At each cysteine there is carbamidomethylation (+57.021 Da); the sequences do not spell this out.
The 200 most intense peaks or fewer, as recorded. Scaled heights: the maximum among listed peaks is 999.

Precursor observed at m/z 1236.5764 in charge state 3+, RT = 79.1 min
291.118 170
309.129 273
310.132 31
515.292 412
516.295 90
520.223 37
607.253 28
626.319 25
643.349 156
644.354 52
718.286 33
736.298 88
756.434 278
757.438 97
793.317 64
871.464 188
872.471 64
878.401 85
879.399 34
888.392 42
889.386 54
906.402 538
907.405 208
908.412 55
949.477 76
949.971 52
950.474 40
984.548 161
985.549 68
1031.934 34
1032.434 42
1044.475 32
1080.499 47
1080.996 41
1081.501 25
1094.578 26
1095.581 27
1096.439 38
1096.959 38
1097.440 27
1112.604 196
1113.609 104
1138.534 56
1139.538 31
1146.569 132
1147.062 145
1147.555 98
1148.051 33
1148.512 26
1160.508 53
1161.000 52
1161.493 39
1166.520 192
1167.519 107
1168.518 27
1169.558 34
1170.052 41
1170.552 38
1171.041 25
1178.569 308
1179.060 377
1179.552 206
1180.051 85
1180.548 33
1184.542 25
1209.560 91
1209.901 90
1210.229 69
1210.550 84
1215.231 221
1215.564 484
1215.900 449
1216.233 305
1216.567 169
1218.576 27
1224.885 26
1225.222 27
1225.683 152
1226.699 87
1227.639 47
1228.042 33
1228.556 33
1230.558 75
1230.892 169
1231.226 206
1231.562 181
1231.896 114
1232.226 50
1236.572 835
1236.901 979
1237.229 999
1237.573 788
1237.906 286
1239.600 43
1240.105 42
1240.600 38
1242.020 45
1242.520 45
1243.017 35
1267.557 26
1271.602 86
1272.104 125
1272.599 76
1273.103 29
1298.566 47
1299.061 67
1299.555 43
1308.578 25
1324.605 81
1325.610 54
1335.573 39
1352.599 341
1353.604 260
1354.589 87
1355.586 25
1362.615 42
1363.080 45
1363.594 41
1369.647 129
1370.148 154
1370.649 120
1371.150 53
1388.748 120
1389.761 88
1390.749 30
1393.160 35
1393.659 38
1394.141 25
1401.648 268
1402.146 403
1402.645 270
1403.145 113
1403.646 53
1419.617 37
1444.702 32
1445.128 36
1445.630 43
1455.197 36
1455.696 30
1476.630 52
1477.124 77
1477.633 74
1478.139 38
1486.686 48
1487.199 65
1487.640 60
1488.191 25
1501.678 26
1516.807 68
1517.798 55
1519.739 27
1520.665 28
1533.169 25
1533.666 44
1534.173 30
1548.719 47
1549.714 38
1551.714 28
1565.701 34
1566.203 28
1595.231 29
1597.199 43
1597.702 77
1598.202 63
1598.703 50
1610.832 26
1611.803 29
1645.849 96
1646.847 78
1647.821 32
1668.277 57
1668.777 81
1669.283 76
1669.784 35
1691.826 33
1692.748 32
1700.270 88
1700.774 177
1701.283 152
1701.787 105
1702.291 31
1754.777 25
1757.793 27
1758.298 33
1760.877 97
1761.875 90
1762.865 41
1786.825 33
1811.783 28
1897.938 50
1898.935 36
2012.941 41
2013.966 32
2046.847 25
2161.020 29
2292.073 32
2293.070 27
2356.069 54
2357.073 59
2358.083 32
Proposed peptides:
1. HGNPNSEGLPYWPVM[Oxidation]DHDEQYLQLDIQPSVGR, probability 99%
Chemical formula: C163H239N45O53S
Calculated monoisotopic mass: 3706.7111 Da
Error: -1.0 ppm
Explained peaks: b3-H2O at 291.118, b3 at 309.129, b3 isotope at 310.132, y5 at 515.292, y5 isotope at 516.295, b5 at 520.223, b6 at 607.253, y6-NH3 at 626.319, y6 at 643.349, y6 isotope at 644.354, b7-H2O at 718.286, b7 at 736.298, y7 at 756.434, y7 isotope at 757.438, b8 at 793.317, y8 at 871.464, y8 isotope at 872.471, b9-H2O at 888.392, b9-NH3 at 889.386, b9 at 906.402, b9 isotope at 907.405, b9 2nd isotope at 908.412, y16 2+ at 949.477, y16 2+ isotope at 949.971, y16 2+ 2nd isotope at 950.474, y9 at 984.548, y9 isotope at 985.549, b18 2+ at 1031.934, b18 2+ isotope at 1032.434, y18 2+ at 1080.499, y18 2+ isotope at 1080.996, y18 2+ 2nd isotope at 1081.501, y10-H2O at 1094.578, y10-NH3 at 1095.581, b19 2+ at 1096.439, y10 at 1112.604, y10 isotope at 1113.609, y20-CH4SO 2+ at 1146.569, y20-CH4SO 2+ isotope at 1147.062, y20-CH4SO 2+ 2nd isotope at 1147.555, y20-CH4SO 2+ 3rd isotope at 1148.051, b11-H2O at 1148.512, b11 at 1166.520, b11 isotope at 1167.519, b11 2nd isotope at 1168.518, y20-H2O 2+ at 1169.558, y20-H2O 2+ isotope at 1170.052, y20-H2O 2+ 2nd isotope at 1170.552, y20 2+ at 1178.569, y11 at 1225.683, precursor-H2O 3+ at 1230.558, precursor-H2O 3+ isotope at 1230.892, precursor-H2O 3+ 2nd isotope at 1231.226, precursor-H2O 3+ 3rd isotope at 1231.562, precursor 3+ at 1236.572, precursor 3+ isotope at 1236.901, precursor 3+ 2nd isotope at 1237.229, precursor 3+ 3rd isotope at 1237.573, y21-CH4SO 2+ at 1239.600, y21-CH4SO 2+ isotope at 1240.105, y21-CH4SO 2+ 2nd isotope at 1240.600, b21 2+ at 1242.020, b21 2+ isotope at 1242.520, b21 2+ 2nd isotope at 1243.017, y21 2+ at 1271.602, y21 2+ isotope at 1272.104, y21 2+ 2nd isotope at 1272.599, y21 2+ 3rd isotope at 1273.103, b22 2+ at 1298.566, b22 2+ isotope at 1299.061, b22 2+ 2nd isotope at 1299.555, a12 at 1324.605, a12 isotope at 1325.610, b12-NH3 at 1335.573, b12 at 1352.599, b12 isotope at 1353.604, y12 at 1388.748, y12 isotope at 1389.761, y23-NH3 2+ at 1393.160, y23-NH3 2+ isotope at 1393.659, y23 2+ at 1401.648, y23 2+ isotope at 1402.146, y23 2+ 2nd isotope at 1402.645, y23 2+ 3rd isotope at 1403.145, b25 2+ at 1476.630, b25 2+ isotope at 1477.124, b25 2+ 2nd isotope at 1477.633, b25 2+ 3rd isotope at 1478.139, y25 2+ at 1486.686, y25 2+ isotope at 1487.199, y13 at 1516.807, y13 isotope at 1517.798, b26 2+ at 1533.169, b26 2+ isotope at 1533.666, b26 2+ 2nd isotope at 1534.173, b14 at 1548.719, b14 isotope at 1549.714, b27 2+ at 1597.199, b27 2+ isotope at 1597.702, b27 2+ 2nd isotope at 1598.202, b27 2+ 3rd isotope at 1598.703, y14 at 1645.849, y14 isotope at 1646.847, y29 2+ at 1700.270, y29 2+ isotope at 1700.774, y29 2+ 2nd isotope at 1701.283, y29 2+ 3rd isotope at 1701.787, y15 at 1760.877, y15 isotope at 1761.875, y15 2nd isotope at 1762.865, y16 at 1897.938, y16 isotope at 1898.935, y17 at 2012.941

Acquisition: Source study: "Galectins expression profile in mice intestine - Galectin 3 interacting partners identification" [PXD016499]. The analysed material came from Mus musculus. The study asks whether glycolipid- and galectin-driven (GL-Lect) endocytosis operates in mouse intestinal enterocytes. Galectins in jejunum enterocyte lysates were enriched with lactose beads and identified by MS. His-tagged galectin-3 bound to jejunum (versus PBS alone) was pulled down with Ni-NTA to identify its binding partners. Digestion of the proteins employed trypsin. Ion dissociation was performed by HCD.